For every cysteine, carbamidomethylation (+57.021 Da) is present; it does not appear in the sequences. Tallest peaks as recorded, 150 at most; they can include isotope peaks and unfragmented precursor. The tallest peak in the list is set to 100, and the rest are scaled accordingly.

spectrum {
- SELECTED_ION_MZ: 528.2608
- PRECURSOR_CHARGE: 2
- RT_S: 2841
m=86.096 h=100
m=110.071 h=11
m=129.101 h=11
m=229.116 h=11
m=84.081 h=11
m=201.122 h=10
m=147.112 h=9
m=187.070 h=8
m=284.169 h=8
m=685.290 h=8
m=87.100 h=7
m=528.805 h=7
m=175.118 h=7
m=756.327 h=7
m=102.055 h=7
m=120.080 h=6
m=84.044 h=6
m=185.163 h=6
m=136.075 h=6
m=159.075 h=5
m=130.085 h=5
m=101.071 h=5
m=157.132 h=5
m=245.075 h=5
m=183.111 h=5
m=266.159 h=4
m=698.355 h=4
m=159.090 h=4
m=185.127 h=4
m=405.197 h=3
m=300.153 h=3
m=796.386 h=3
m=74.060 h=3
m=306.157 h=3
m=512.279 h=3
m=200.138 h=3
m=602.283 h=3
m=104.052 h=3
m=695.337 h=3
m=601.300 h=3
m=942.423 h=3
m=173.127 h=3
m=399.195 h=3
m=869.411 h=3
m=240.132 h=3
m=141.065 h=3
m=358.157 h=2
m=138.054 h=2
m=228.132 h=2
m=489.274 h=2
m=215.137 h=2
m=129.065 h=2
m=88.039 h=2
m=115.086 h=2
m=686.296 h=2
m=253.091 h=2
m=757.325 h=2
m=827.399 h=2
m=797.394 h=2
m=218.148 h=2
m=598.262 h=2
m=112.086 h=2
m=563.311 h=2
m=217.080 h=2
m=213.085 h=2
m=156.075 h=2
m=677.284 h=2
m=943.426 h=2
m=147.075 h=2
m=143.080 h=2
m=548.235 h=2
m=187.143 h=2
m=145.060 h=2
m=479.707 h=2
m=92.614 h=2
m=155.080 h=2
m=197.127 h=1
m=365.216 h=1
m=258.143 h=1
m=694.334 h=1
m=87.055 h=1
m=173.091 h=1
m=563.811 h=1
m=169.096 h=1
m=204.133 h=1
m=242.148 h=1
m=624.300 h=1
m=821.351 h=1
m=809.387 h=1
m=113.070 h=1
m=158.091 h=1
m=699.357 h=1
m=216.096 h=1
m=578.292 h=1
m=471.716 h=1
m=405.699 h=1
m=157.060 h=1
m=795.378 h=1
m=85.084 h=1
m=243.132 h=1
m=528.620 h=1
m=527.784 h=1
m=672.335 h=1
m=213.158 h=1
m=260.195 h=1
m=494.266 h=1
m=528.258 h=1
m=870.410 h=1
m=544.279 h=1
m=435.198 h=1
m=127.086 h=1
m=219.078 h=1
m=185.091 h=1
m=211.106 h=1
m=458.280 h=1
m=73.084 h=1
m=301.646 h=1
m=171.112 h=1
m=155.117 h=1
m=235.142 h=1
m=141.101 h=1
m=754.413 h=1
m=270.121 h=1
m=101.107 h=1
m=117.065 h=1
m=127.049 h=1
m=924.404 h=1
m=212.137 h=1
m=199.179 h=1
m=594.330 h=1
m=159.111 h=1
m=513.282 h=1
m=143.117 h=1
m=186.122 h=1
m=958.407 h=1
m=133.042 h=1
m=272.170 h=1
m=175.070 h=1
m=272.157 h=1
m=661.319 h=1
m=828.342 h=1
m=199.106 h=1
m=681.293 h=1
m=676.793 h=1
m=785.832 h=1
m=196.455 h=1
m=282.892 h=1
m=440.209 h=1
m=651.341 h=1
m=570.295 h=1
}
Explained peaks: 147.11 -> y1, 284.17 -> y2, 399.20 -> y3, 512.28 -> y4, 698.36 -> y5, 827.40 -> y6, 942.42 -> y7, 471.72 -> y7(2+), 229.12 -> b2, 358.16 -> b3, 129.10 -> y1-H2O, 130.09 -> y1-NH3, 266.16 -> y2-H2O, 494.27 -> y4-H2O, 809.39 -> y6-H2O, 405.20 -> y6-H2O(2+), 211.11 -> b2-H2O, 201.12 -> a2, 528.26 -> p(2+), 217.08 -> internal DE-CO, 245.08 -> internal DE, 253.09 -> internal DH, 84.04 -> immonium E-H2O, 84.08 -> immonium K-NH3, 86.10 -> immonium L/I, 88.04 -> immonium D, 101.11 -> immonium K, 102.06 -> immonium E, 110.07 -> immonium H, 159.09 -> immonium W, 85.08 -> immonium K-NH3 13C, 87.10 -> immonium L/I 13C, 405.70 -> y6-H2O(2+) 13C, 513.28 -> y4 13C, 699.36 -> y5 13C, 943.43 -> y7 13C
Peptide: LDEWLDHK
Posterior probability: 99%
Could also be: none in contention
Chemical formula: C48H70N12O15; Monoisotopic mass: 1054.5084 Da; Precursor error: -1.2 ppm; Explained intensity: 52%; Cleavages seen: 7 of 7; Residues the ladder does not order: none

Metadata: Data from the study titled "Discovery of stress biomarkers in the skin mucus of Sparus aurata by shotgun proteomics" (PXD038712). The sample originates from Sparus aurata. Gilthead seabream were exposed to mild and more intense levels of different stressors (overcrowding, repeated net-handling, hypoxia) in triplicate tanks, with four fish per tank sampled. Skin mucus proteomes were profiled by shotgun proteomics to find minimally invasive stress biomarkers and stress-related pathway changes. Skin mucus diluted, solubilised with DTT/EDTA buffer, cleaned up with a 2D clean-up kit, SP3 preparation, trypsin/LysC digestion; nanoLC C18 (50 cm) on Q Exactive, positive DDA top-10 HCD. The sample: material: skin mucus; treatment: repeated net-handling. Proteins were digested with trypsin. Instrument: Q Exactive.